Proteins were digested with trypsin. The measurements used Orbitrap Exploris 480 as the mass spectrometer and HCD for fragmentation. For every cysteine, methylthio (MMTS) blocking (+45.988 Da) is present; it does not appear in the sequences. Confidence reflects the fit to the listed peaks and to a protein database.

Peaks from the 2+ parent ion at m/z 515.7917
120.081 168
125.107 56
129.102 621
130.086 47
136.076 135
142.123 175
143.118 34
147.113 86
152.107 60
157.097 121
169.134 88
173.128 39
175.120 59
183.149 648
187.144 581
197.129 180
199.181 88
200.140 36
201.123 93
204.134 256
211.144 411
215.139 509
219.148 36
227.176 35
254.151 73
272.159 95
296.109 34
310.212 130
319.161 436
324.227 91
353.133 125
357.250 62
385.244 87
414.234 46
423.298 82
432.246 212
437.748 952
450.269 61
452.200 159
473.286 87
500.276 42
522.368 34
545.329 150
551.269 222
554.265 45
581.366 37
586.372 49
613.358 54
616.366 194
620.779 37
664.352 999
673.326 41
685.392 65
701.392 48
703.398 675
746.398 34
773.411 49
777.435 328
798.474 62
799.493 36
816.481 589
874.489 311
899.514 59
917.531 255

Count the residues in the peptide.
Its length is 10 residues.

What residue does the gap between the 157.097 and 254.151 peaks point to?
The step is 97.054; proline (P) has residue mass 97.053 and matches it.

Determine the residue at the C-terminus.
Lysine, i.e. K.

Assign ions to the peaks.
ion	m/z
y1	147.113
y2	296.109
y3	353.133
y4	452.200
y5	551.269
y6	664.352
y7	777.435
y8	874.489
y8^2	437.748
b2	157.097
b3	254.151
y1-NH3	130.086
a2	129.102
internal VPI	310.212
internal PII	324.227
internal VPII	423.298
internal PIIVV	522.368

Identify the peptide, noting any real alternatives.
GVPIIVVGCK
Conf.: firm, 99%
Likely co-fragmented peptide: LTLSALLDGK, 2+, precursor 515.81. Ions: y2 204.134, b2 215.139, y3 319.161, y4 432.246, y5 545.329, y6 616.366, y7 703.398, y8 816.481, y9 917.531